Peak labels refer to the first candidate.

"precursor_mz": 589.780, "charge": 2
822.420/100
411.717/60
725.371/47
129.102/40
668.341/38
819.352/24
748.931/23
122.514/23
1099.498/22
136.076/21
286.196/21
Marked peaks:
- y7, 822.420
- y7++, 411.717
- y6, 725.371
- y5, 668.341
Matches:
#1 (+42.01)-AENPGLENHR, probability 90%
Modified residues: acetylation on the N-terminus | Formula: C48H75N17O18 | Monoisotopic mass: 1177.5476 Da | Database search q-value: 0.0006 | Source protein: Importin subunit alpha-4 (Kpna3, O35344) | Protein's organism: Mus musculus | Observed mass: 1177.545 Da | Stretches of unproven order: A1-N3, L6-R10

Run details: Derived from Mus musculus. The sample was digested using trypsin. Fragmentation: HCD; instrument: Orbitrap Exploris 480.